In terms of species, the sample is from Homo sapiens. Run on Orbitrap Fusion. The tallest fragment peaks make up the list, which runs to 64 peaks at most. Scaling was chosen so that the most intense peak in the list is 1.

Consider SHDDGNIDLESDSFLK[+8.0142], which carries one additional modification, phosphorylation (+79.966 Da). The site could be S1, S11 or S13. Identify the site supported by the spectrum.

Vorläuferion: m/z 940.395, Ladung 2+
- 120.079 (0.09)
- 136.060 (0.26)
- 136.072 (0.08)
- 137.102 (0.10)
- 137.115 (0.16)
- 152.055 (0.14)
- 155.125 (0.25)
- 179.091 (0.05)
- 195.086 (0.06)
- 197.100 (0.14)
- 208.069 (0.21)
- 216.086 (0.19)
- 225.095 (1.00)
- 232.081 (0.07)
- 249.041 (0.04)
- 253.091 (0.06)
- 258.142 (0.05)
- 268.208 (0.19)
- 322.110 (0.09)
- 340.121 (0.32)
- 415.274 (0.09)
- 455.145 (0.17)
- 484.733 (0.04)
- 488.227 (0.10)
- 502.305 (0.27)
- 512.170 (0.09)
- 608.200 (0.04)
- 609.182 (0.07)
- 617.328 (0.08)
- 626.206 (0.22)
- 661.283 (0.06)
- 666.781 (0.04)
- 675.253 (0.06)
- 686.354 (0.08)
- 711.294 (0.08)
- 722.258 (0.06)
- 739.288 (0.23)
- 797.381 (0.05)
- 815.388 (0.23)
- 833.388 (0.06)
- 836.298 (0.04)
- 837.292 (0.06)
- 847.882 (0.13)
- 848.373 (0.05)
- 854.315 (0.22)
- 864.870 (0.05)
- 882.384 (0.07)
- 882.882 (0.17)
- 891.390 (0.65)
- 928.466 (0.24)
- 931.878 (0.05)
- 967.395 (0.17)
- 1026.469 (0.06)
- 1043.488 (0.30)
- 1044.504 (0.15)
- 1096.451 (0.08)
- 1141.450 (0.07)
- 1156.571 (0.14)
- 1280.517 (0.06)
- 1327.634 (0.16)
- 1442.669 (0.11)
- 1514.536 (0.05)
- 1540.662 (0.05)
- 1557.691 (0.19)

It is on S11, making the peptide SHDDGNIDLES[+79.9663]DSFLK[+8.0142]. Modification at S11 explains y4 at 502.305 and y5 at 617.328; modification at S13 does not. b2 at 225.095, b3 at 340.121 and b7 at 739.288: consistent with S11, not with S1.

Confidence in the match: secure, 99%
Peak annotations: 120.079 Imm-F, 137.115 y1-H2O, 155.125 y1, 197.100 a2, 225.095 b2, 253.091 HD internal, 268.208 y2, 322.110 b3-H2O, 340.121 b3, 415.274 y3, 455.145 b4, 502.305 y4, 512.170 b5, 608.200 b6-H2O, 609.182 b6-NH3, 617.328 y5, 626.206 b6, 686.354 y6-H3PO4, 711.294 a7, 722.258 b7-NH3, 739.288 b7, 815.388 y7-H3PO4, 836.298 b8-H2O, 837.292 b8-NH3, 847.882 y15-H3PO4 2+, 848.373 y15-H3PO4 2+ isotope, 854.315 b8, 891.390 p-H3PO4 2+, 928.466 y8-H3PO4, 931.878 p-NH3 2+, 967.395 b9, 1026.469 y8, 1043.488 y9-H3PO4, 1044.504 y9-H3PO4 isotope, 1096.451 b10, 1156.571 y10-H3PO4, 1327.634 y12-H3PO4, 1442.669 y13-H3PO4, 1540.662 y13, 1557.691 y14-H3PO4